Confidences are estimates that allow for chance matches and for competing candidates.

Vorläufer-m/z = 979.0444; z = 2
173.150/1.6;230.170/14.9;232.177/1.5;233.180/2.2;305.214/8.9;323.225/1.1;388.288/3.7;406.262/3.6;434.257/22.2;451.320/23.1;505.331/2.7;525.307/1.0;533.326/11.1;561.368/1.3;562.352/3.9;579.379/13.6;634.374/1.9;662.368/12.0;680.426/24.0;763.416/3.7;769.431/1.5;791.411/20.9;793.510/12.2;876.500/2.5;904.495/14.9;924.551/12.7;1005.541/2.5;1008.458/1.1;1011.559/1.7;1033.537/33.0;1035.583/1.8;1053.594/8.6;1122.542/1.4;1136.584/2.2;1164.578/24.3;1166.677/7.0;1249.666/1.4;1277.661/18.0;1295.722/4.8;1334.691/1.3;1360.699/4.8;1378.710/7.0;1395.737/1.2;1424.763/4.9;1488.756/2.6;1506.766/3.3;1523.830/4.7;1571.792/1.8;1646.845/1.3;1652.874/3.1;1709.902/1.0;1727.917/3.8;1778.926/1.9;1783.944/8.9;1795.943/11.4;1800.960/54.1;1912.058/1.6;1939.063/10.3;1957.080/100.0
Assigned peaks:
m/z 451.32: y1
m/z 579.38: y2
m/z 680.43: y3
m/z 793.51: y4
m/z 924.55: y5
m/z 1053.59: y6
m/z 1166.68: y7
m/z 1295.72: y8
m/z 1424.76: y9
m/z 1523.83: y10
m/z 434.26: b1
m/z 533.33: b2
m/z 662.37: b3
m/z 791.41: b4
m/z 904.50: b5
m/z 1033.54: b6
m/z 1164.58: b7
m/z 1277.66: b8
m/z 1378.71: b9
m/z 1506.77: b10
m/z 561.37: y2-H2O
m/z 562.35: y2-NH3
m/z 1035.58: y6-H2O
m/z 1360.70: b9-H2O
m/z 1488.76: b10-H2O
m/z 406.26: a1
m/z 505.33: a2
m/z 634.37: a3
m/z 763.42: a4
m/z 876.50: a5
m/z 1005.54: a6
m/z 1136.58: a7
m/z 1249.67: a8
m/z 1957.08: p
m/z 305.21: cleaved tag
Peptide candidates: {"(tmtpro)-EVEELEMLTQK(tmtpro)": "confident, 99%"}
Modified residues: a TMTpro tag on the N-terminus and a TMTpro tag on K11 | Theoretical neutral mass: 1956.0735 Da | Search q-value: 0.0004 | Taxon: Python bivittatus | Residues whose order the peaks leave open: none

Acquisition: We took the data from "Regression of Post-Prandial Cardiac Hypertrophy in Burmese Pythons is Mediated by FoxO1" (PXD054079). Sample source (organism): Python bivittatus. Ventricle lysed in SDS buffer, reduced/alkylated, SP3 digestion with Lys-C/trypsin, TMTpro 16-plex labelling, high-pH reversed-phase fractionation into 12 fractions, nano C18 LC on Q Exactive HF-X, HCD MS2 data-dependent top-15. Experimental condition: material: heart ventricle tissue; mixed: pooled feeding timepoints (TMT multiplex). Enzyme used for proteolysis: trypsin. The experiment used Q Exactive HF-X as its mass spectrometer. Peaks come from MaxQuant's processed lists, in which most multiply charged fragments are given as 1+.